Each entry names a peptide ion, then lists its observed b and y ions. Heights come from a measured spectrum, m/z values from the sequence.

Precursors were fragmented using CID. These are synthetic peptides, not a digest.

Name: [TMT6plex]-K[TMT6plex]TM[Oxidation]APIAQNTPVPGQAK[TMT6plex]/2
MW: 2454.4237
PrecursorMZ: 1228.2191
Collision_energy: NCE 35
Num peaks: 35
376.276 30 y1
447.313 80 y2
587.428 110 b1
632.393 20 y4
670.380 20 y11++
688.476 60 b2
729.446 999 y5
765.939 30 b10++
814.466 50 b11++
828.514 40 y6
835.511 50 b3
864.000 170 b12++
884.485 10 y15++
906.548 70 b4
912.526 10 b13++
925.567 450 y7
935.009 20 y16++
941.037 10 b14++
1026.615 160 y8
1040.585 80 b16++
1116.685 180 b6
1140.657 190 y9
1187.722 629 b7
1268.716 40 y10
1315.781 100 b8
1339.753 190 y11
1429.824 130 b9
1452.837 30 y12
1530.871 240 b10
1549.890 270 y13
1620.927 60 y14
1627.924 40 b11
1726.993 889 b12
1767.963 50 y15
1869.010 100 y16

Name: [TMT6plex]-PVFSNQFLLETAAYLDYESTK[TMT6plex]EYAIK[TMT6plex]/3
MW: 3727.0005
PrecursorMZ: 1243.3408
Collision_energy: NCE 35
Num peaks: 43
376.276 454 y1
426.291 182 b2
489.360 363 y2
560.397 182 y3
573.360 272 b3
655.908 91 y7++
660.392 91 b4
699.424 363 y8++
723.460 272 y4
774.435 363 b5
845.477 908 y10++
852.503 363 y5
902.493 454 b6
959.532 363 y12++
1041.064 363 y13++
1049.562 636 b7
1076.583 636 y14++
1112.101 363 y15++
1162.646 908 b8
1209.761 908 y6
1227.146 726 y17++
1275.730 454 b9
1283.688 182 y18++
1397.840 454 y8
1404.772 363 b10
1413.765 272 y20++
1438.760 182 b21++
1503.281 636 b22++
1505.820 182 b11
1526.883 363 y9
1534.815 363 y22++
1576.857 272 b12
1578.331 636 y23++
1584.813 636 b23++
1620.331 363 b24++
1647.894 363 b13
1651.865 363 y24++
1676.873 999 b25++
1689.946 272 y10
1701.400 182 y25++
1804.973 272 y11
1918.057 182 y12
1924.042 91 b15

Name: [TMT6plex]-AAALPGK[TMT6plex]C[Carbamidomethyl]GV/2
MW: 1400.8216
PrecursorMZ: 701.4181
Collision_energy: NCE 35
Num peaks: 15
301.207 110 b1
372.244 190 b2
423.739 20 y6++
443.282 509 b3
534.352 120 b7++
556.366 599 b4
614.368 100 b8++
642.879 70 b9++
653.418 40 b5
692.396 50 y4
749.418 60 y5
846.471 999 y6
959.555 150 y7
1030.592 100 y8
1101.629 100 y9

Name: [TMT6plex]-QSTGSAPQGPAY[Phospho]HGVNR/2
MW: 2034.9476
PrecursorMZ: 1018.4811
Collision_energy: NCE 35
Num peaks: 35
358.229 150 b1
388.230 20 y3
445.261 220 b2
546.308 120 b3
582.311 190 y5
589.759 20 y10++
603.330 150 b4
673.804 70 y12++
690.362 380 b5
717.320 10 y13++
745.830 90 y14++
761.399 999 b6
824.870 30 b14++
825.340 130 y6
839.870 70 y16++
858.452 70 b7
874.404 40 b15++
896.377 30 y7
931.425 90 b16++
986.510 529 b8
993.430 240 y8
1043.532 150 b9
1050.452 350 y9
1140.585 10 b10
1178.510 250 y10
1211.622 60 b11
1275.563 839 y11
1346.600 80 y12
1433.632 40 y13
1454.651 90 b12
1490.654 70 y14
1591.710 120 b13
1678.733 50 y16
1747.800 40 b15
1861.843 60 b16

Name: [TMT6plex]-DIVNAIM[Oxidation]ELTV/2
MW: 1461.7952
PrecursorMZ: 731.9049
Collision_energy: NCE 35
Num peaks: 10
461.261 55 y4
557.350 333 b3
608.296 500 y5
671.393 111 b4
742.430 111 b5
855.514 999 b6
906.460 166 y8
1002.549 388 b7
1131.592 333 b8
1244.676 222 b9

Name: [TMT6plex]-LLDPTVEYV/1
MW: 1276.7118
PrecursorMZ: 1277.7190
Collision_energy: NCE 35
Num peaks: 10
456.338 70 b2
571.365 999 b3
668.418 10 b4
707.361 40 y6
769.466 90 b5
822.388 10 y7
868.534 220 b6
935.472 10 y8
997.577 470 b7
1160.640 430 b8

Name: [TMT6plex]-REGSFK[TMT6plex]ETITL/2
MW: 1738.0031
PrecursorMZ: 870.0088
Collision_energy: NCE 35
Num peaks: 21
386.271 150 b1
515.314 110 b2
572.335 30 b3
582.351 260 b6++
584.345 20 y8++
646.872 999 b7++
659.367 30 b4
677.377 20 y10++
697.396 519 b8++
753.938 729 b9++
804.461 430 b10++
806.436 100 b5
933.582 90 y6
1080.650 40 y7
1163.694 30 b6
1167.682 30 y8
1224.704 210 y9
1292.736 30 b7
1353.746 150 y10
1393.784 10 b8
1506.868 20 b9

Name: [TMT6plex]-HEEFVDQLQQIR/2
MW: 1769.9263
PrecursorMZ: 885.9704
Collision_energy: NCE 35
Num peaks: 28
288.203 20 y2
367.229 170 b1
416.262 30 y3
493.743 20 b6++
496.272 210 b2
544.320 70 y4
557.772 60 b7++
573.817 30 y9++
614.314 70 b8++
625.314 270 b3
657.404 50 y5
678.343 40 b9++
702.859 10 y11++
742.373 20 b10++
772.383 250 b4
785.463 999 y6
798.915 20 b11++
871.451 140 b5
900.490 160 y7
986.478 699 b6
999.558 80 y8
1114.537 60 b7
1146.627 100 y9
1227.621 70 b8
1275.669 110 y10
1355.679 10 b9
1404.712 60 y11
1596.822 50 b11

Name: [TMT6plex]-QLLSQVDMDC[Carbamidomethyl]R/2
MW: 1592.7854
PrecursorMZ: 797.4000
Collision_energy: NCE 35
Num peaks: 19
335.150 938 y2
358.229 204 b1
450.177 20 y3
462.189 41 y7++
471.313 306 b2
581.217 571 y4
584.397 285 b3
671.429 102 b4
696.244 82 y5
799.488 61 b5
898.556 184 b6
923.371 41 y7
1010.403 224 y8
1013.583 714 b7
1123.487 265 y9
1144.623 41 b8
1236.571 184 y10
1259.650 999 b9
1419.681 61 b10

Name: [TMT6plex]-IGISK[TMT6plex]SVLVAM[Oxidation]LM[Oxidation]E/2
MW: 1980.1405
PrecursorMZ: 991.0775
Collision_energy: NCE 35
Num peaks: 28
295.096 26 y2
343.254 79 b1
408.180 105 y3
513.360 131 b3
555.215 53 y4
572.379 105 b7++
600.392 53 b4
626.252 131 y5
628.921 289 b8++
678.455 710 b9++
691.385 53 y10++
713.974 605 b10++
725.321 53 y6
787.491 841 b11++
819.954 79 y13++
838.405 105 y7
844.033 999 b12++
917.551 762 b13++
937.473 237 y8
957.650 105 b5
1044.682 53 b6
1143.750 237 b7
1256.834 315 b8
1355.903 552 b9
1426.940 237 b10
1468.795 53 y11
1573.975 53 b11
1638.901 131 y13

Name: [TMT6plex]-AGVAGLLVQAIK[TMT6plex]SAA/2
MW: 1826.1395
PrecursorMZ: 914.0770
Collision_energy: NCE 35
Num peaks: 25
301.207 60 b1
358.229 110 b2
457.297 240 b3
528.334 190 b4
585.356 220 b5
605.382 10 y4
650.414 10 y11++
685.932 30 y12++
698.440 400 b6
718.466 10 y5
763.977 30 y14++
789.503 260 y6
790.519 80 b12++
811.524 649 b7
834.035 999 b13++
869.553 739 b14++
917.562 20 y7
1016.630 290 y8
1038.651 220 b9
1129.714 260 y9
1242.798 60 y10
1299.820 220 y11
1370.857 230 y12
1469.925 20 y13
1526.947 80 y14